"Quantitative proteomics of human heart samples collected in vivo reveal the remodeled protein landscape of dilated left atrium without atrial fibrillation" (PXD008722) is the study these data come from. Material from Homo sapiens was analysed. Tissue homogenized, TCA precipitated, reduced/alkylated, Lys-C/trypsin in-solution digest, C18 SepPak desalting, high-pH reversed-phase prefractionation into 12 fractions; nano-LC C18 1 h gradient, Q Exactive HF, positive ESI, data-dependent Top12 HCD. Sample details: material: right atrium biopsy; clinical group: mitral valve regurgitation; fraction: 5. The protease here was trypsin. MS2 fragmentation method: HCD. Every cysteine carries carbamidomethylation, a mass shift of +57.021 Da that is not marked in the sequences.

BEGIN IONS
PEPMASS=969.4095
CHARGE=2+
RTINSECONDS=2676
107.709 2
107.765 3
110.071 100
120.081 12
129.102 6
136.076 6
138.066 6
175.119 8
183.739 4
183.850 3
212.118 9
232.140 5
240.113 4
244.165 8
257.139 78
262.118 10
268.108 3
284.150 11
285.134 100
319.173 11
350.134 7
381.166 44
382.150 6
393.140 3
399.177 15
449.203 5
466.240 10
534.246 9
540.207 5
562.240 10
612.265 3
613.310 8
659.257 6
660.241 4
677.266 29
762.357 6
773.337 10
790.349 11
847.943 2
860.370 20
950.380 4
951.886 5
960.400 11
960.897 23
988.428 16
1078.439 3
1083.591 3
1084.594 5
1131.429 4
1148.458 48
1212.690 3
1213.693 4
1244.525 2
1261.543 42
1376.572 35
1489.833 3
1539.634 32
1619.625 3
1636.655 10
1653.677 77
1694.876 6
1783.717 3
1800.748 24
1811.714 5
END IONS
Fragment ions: Imm-H 110.071, b2 285.134, a2 257.139, y13 1653.677, y9 1148.458, b3-H2O 381.166, y10 1261.543, y11 1376.572, y12 1539.634, b5 677.266, y14 1800.748, precursor-NH3²⁺ 960.897, y7 860.370, y8 988.428, b3 399.177, Imm-F 120.081, b6 790.349, y3 319.173, precursor-H2O²⁺ 960.400, y13-NH3 1636.655, y6 773.337, y4 466.240, FN internal 262.118, b4 562.240, a4 534.246, y5 613.310, y1 175.119, Imm-Y 136.076, a6 762.357, b5-H2O 659.257, b3-NH3 382.150, FNYD internal 540.207, y2 232.140, y9-NH3 1131.429, b5-NH3 660.241, b7 950.380, NYD internal 393.140, b8 1078.439, b12 1619.625, y14-NH3 1783.717, y10-NH3 1244.525
Assignment: HFNYDICQSCFFSGR [99%]
Mods: only the fixed ones | Molecular formula: C85H116N24O25S2 | Calculated mass: 1936.7985 Da | Precursor mass error: +3.1 ppm | Intensity explained: 89% | Backbone bonds with an ion: 14 of 14 | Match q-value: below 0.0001 | Precursor neutral mass: 1936.804 Da